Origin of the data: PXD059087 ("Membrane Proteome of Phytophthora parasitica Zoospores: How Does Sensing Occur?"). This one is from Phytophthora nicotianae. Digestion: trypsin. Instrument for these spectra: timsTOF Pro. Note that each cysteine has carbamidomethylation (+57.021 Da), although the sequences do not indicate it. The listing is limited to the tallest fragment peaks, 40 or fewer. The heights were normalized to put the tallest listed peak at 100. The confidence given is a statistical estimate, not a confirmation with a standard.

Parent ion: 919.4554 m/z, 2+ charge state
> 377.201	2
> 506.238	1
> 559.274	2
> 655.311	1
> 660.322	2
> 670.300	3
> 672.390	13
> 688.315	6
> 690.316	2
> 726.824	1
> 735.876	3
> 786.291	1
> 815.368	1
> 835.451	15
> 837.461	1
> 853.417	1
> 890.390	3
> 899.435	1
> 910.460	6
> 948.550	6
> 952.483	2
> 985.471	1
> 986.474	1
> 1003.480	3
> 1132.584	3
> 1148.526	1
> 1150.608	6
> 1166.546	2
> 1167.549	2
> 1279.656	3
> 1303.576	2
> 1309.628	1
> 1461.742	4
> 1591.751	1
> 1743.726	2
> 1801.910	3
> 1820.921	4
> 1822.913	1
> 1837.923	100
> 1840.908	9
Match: GLGTTEEW[+15.9949]IYPVVMAR
Chance of being right: 40%
Precursor neutral mass: 1836.896 Da
Assigned peaks: y3 at 377.20, y6 at 672.39, y7 at 835.45, y8 at 948.55, y9 at 1150.61, y10 at 1279.66, b6 at 559.27, b7 at 688.32, b8 at 890.39, b9 at 1003.48, b10 at 1166.55, b13 at 1461.74, b7-H2O at 670.30, b9-H2O at 985.47, b10-H2O at 1148.53, a7 at 660.32, prec-H2O^2 at 910.46, prec at 1837.92, b9-H2O 13C at 986.47, b10 13C at 1167.55